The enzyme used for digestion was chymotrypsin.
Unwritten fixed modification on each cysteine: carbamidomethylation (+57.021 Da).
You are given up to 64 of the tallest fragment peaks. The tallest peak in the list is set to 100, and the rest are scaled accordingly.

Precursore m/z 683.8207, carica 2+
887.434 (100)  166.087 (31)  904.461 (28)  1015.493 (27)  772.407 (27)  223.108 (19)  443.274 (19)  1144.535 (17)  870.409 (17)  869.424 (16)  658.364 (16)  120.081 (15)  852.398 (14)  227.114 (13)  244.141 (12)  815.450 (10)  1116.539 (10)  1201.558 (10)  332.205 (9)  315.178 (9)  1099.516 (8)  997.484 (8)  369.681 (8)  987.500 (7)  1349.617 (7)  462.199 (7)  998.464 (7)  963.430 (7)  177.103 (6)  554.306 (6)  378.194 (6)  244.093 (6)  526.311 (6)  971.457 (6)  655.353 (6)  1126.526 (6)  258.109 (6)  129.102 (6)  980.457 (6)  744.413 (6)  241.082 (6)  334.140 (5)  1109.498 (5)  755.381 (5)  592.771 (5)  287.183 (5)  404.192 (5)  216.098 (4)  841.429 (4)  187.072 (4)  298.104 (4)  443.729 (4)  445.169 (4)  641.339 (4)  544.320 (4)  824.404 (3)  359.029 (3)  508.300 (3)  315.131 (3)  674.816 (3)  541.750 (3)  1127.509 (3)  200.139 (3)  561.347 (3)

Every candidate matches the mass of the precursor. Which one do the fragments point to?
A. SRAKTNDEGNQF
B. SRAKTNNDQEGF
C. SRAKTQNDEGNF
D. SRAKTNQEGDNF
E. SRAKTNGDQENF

Chosen: B (SRAKTNNDQEGF). Matched b and y ions by option: 7 for A, 12 for B, 6 for C, 7 for D and 7 for E.

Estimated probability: 99%
Fragment matches: 887.434 is b8; 166.087 is y1; 1015.493 is b9; 772.407 is b7; 223.108 is y2; 443.274 is b4; 1144.535 is b10; 870.409 is b8-NH3; 869.424 is b8-H2O; 658.364 is b6; 120.081 is F immonium; 227.114 is b2-NH3; 244.141 is b2; 1116.539 is a10; 1201.558 is b11; 315.178 is b3; 997.484 is b9-H2O; 987.500 is a9; 462.199 is y4-H2O; 998.464 is b9-NH3; 378.194 is b7-NH3^2; 244.093 is internal DQ; 526.311 is b5-H2O; 1126.526 is b10-H2O; 258.109 is internal QE; 744.413 is a7; 334.140 is y3-H2O; 755.381 is b7-NH3; 592.771 is b11-NH3^2; 287.183 is a3; 216.098 is internal TN; 187.072 is internal EG; 445.169 is internal TNND; 641.339 is b6-NH3; 544.320 is b5; 315.131 is internal QEG; 674.816 is precursor-H2O^2; 1127.509 is b10-NH3; 200.139 is internal AK